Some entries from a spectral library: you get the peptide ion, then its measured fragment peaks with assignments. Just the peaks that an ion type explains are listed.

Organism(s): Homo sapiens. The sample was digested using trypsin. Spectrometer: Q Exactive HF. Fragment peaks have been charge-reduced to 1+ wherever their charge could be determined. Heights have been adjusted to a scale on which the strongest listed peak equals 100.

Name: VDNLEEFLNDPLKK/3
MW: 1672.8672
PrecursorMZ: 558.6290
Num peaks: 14
147.113 27 y1
187.108 30 a2
215.101 26 b2
275.207 16 y2
329.144 15 b3
339.238 13 int PLK
343.160 10 int DNL
485.344 100 y4
600.372 10 y5
714.415 39 y6
827.491 23 y7
974.556 20 y8
1103.603 30 y9
1232.635 16 y10
Reliability: confident

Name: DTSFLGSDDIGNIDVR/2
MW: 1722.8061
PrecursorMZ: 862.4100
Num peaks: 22
175.119 13 y1
189.086 5 a2
199.072 10 b2-H2O
207.112 8 int SF-CO
217.081 9 b2
235.107 9 int SF
257.161 3 y2-NH3
274.187 74 y2
286.103 49 b3-H2O
304.114 9 b3
389.214 11 y3
423.187 5 a4
433.170 23 b4-H2O
451.181 6 b4
616.339 4 y5
673.363 30 y6
786.447 35 y7
901.476 22 y8
1016.503 12 y9
1103.533 14 y10
1160.552 100 y11
1273.636 28 y12
Reliability: confident